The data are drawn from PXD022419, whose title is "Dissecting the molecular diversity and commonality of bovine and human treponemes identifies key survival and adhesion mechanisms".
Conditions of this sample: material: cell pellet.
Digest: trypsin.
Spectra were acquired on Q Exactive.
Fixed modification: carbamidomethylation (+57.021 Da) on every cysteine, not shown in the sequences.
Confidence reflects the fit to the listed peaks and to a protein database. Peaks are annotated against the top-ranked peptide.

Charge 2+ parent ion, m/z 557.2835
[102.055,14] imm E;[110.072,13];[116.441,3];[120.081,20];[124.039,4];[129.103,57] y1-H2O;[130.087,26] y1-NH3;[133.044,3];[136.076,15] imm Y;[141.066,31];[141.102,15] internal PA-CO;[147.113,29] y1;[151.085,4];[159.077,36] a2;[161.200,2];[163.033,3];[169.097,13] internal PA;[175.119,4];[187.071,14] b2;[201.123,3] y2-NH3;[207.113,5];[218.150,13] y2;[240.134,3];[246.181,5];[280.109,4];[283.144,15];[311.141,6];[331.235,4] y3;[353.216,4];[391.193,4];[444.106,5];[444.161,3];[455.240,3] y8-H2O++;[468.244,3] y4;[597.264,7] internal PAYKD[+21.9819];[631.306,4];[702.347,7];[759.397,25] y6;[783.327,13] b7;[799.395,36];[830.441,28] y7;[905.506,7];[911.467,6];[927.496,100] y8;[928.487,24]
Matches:
  GEPAYKDIAK, carrying a sodium ion in place of a proton (+21.982 Da) at an undetermined site, probability 0.90
Source protein: Cytoplasmic filament protein A (HMPREF9195_01618, A0AA87TEN0)
Residues: 459-468